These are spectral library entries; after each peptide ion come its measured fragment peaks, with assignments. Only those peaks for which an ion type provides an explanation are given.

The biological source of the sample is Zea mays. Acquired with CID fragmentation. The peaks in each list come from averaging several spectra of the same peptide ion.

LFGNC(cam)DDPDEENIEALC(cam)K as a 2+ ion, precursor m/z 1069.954
307.137[41] = y2
420.225[24] = y3
432.215[26] = b4
491.256[32] = y4
592.241[24] = b5
620.297[80] = y5
707.268[37] = b6
733.384[29] = y6
822.300[100] = b7
847.419[33] = y7
911.355[17] = y15²⁺
911.851[27] = y15²⁺+i
939.866[68] = y16²⁺
976.461[11] = y8
1060.934[23] = precursor-H2O²⁺
1061.427[51] = precursor-NH3²⁺
1220.540[17] = y10
1292.451[16] = b11
1317.579[35] = y11
How sure: 0.99

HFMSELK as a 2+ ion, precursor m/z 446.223
257.135[37] = a2
285.131[20] = b2
398.158[35] = b3-H2O
416.164[31] = b3
476.268[17] = y4
485.193[32] = b4-H2O
503.196[8] = b4
604.240[40] = a5
607.302[73] = y5
614.235[50] = b5-H2O
632.241[91] = b5
717.330[15] = a6
745.328[28] = b6
754.368[100] = y6
How sure: 0.99

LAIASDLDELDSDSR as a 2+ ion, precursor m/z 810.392
298.209[58] = b3
369.244[27] = b4
377.175[17] = y3
571.301[50] = b6
579.228[47] = y5
692.308[60] = y6
718.323[91] = y13²⁺
799.408[17] = b8
801.377[68] = precursor-H2O²⁺
801.863[19] = precursor-NH3²⁺
803.350[25] = y7-H2O
821.352[61] = y7
936.376[100] = y8
1049.463[43] = y9
1050.474[47] = y9+i
1164.488[33] = y10
1165.479[36] = y10+i
1251.524[93] = y11
1322.555[84] = y12
How sure: 0.99